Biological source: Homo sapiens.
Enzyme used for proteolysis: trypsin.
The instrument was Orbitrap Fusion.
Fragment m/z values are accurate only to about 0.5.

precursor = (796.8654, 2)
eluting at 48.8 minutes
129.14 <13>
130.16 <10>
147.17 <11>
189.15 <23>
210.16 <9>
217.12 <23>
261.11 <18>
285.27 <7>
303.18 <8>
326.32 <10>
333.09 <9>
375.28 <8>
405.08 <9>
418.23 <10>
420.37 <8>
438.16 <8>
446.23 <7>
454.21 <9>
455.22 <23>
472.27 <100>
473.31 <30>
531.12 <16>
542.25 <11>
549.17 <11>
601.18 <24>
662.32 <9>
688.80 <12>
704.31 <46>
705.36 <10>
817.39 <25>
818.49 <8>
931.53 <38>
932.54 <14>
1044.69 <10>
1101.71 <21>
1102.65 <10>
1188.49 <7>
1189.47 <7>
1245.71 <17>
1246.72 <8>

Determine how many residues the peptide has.
Number of residues: 15.

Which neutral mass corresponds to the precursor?
1591.716 Da [(m/z − 1.00728) × 2].

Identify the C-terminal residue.
Lysine, K.

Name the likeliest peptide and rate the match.
LCMGSGLNLCEPNNK (0.99)

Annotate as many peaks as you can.
147.17: y1; 261.11: y2; 375.28: y3; 472.27: y4; 601.18: y5; 704.31: y6; 817.39: y7; 931.53: y8; 1044.69: y9; 1101.71: y10; 1188.49: y11; 1245.71: y12; 688.80: y13^2; 217.12: b2; 405.08: b4; 549.17: b6; 662.32: b7; 129.14: y1-18; 454.21: y4-18; 455.22: y4-17; 531.12: b6-18; 189.15: a2; 473.31: y4 M+1; 705.36: y6 M+1; 818.49: y7 M+1; 932.54: y8 M+1; 1102.65: y10 M+1; 1246.72: y12 M+1

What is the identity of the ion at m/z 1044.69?
The peak at m/z 1044.69 belongs to y9, i.e. the last 9 residues (LNLCEPNNK), charge 1+.

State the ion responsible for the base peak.
m/z 472.27 corresponds to y4, i.e. the last 4 residues (PNNK), charge 1+.

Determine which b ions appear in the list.
b2, b4, b6 and b7.